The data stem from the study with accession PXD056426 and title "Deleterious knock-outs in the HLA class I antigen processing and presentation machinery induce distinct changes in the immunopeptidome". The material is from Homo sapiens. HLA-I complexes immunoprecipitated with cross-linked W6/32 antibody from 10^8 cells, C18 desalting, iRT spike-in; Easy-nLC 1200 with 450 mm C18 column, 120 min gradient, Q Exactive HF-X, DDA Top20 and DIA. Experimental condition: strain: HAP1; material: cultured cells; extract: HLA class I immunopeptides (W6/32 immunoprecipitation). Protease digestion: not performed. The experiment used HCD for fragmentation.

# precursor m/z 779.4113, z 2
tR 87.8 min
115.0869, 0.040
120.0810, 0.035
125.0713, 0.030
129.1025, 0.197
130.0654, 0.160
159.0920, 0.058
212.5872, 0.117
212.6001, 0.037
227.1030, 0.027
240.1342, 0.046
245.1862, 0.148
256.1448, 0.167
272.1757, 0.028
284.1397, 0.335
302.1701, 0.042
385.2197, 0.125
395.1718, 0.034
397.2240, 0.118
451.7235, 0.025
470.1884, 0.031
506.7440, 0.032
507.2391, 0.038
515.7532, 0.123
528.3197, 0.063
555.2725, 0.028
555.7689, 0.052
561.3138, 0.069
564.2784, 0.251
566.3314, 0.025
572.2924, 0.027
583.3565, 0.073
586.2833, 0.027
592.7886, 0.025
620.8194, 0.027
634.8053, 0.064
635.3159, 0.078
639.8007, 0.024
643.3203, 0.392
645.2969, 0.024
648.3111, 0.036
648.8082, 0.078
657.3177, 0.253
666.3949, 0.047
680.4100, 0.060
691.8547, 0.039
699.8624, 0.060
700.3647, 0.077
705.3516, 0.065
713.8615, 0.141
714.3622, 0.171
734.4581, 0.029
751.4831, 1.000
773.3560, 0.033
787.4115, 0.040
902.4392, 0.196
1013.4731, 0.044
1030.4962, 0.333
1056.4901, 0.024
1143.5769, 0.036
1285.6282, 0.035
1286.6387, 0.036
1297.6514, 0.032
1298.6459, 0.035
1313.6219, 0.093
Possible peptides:
* KEFRPEDQPWLL	99%
PTMs: none
Chemical formula: C73H108N18O20
Monoisotopic mass: 1556.7987 Da
Error: +6.0 ppm
Intensity explained: 42%
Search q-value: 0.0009
Taxon: Homo sapiens
Measured neutral mass: 1556.808 Da
Residues the ladder does not order: K1-R4, P5-E6
Peak identities:
115.0869, 0.040 "n/a"
120.0810, 0.035 "imm. F"
125.0713, 0.030 "n/a"
129.1025, 0.197 "n/a"
130.0654, 0.160 "n/a"
159.0920, 0.058 "imm. W"
212.5872, 0.117 "n/a"
212.6001, 0.037 "n/a"
227.1030, 0.027 "n/a"
240.1342, 0.046 "b2-H2O"
245.1862, 0.148 "y2"
256.1448, 0.167 "n/a"
272.1757, 0.028 "n/a"
284.1397, 0.335 "n/a"
302.1701, 0.042 "n/a"
385.2197, 0.125 "n/a"
395.1718, 0.034 "n/a"
397.2240, 0.118 "internal-PWL"
451.7235, 0.025 "b7 2+"
470.1884, 0.031 "internal-PEDQ"
506.7440, 0.032 "b8-H2O 2+"
507.2391, 0.038 "b8-NH3 2+"
515.7532, 0.123 "b8 2+"
528.3197, 0.063 "y4"
555.2725, 0.028 "b9-H2O 2+"
555.7689, 0.052 "b9-NH3 2+"
561.3138, 0.069 "b4"
564.2784, 0.251 "b9 2+"
566.3314, 0.025 "n/a"
572.2924, 0.027 "n/a"
583.3565, 0.073 "n/a"
586.2833, 0.027 "n/a"
592.7886, 0.025 "n/a"
620.8194, 0.027 "n/a"
634.8053, 0.064 "n/a"
635.3159, 0.078 "n/a"
639.8007, 0.024 "n/a"
643.3203, 0.392 "n/a"
645.2969, 0.024 "n/a"
648.3111, 0.036 "b10-H2O 2+"
648.8082, 0.078 "b10-NH3 2+"
657.3177, 0.253 "b10 2+"
666.3949, 0.047 "n/a"
680.4100, 0.060 "n/a"
691.8547, 0.039 "n/a"
699.8624, 0.060 "n/a"
700.3647, 0.077 "n/a"
705.3516, 0.065 "b11-NH3 2+"
713.8615, 0.141 "b11 2+"
714.3622, 0.171 "b11 2+ isotope"
734.4581, 0.029 "n/a"
751.4831, 1.000 "n/a"
773.3560, 0.033 "n/a"
787.4115, 0.040 "b6"
902.4392, 0.196 "b7"
1013.4731, 0.044 "b8-NH3"
1030.4962, 0.333 "b8"
1056.4901, 0.024 "n/a"
1143.5769, 0.036 "n/a"
1285.6282, 0.035 "a10"
1286.6387, 0.036 "a10 isotope"
1297.6514, 0.032 "n/a"
1298.6459, 0.035 "n/a"
1313.6219, 0.093 "b10"